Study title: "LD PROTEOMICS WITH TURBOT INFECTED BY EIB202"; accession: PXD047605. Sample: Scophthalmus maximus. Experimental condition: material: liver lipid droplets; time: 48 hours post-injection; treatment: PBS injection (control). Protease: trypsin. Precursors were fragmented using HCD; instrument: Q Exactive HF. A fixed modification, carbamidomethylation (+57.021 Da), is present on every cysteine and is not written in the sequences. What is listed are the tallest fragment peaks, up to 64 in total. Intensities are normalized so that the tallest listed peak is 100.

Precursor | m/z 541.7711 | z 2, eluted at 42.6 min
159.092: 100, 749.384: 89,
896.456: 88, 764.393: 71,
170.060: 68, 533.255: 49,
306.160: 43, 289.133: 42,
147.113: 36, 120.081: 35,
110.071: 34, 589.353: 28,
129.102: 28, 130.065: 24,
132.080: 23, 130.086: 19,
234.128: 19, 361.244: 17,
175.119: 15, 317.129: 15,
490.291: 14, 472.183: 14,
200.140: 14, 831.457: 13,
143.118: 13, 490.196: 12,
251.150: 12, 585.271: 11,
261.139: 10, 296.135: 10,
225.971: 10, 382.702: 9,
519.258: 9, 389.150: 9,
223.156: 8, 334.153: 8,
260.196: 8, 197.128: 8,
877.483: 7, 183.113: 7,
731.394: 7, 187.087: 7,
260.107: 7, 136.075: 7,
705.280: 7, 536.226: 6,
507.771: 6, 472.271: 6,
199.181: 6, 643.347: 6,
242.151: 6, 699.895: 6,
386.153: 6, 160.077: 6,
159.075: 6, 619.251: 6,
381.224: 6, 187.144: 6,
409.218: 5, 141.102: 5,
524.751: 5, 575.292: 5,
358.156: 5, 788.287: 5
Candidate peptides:
1. WFCVETIK [firm, 99%]
Calculated monoisotopic mass: 1081.5267 Da
Matched intensity: 50%
Observed mass: 1081.528 Da
Residues whose order the peaks leave open: none
Peaks accounted for: y1 (147.113), y2 (260.196), y3 (361.244), y4 (490.291), y5 (589.353), y6 (749.384), y7 (896.456), b2 (334.153), y1-H2O (129.102), y1-NH3 (130.086), y4-H2O (472.271), a2 (306.160), parent-NH3++ (533.255), int CV (260.107), int CVE (389.150), int CVET (490.196), imm F (120.081), imm W (159.092)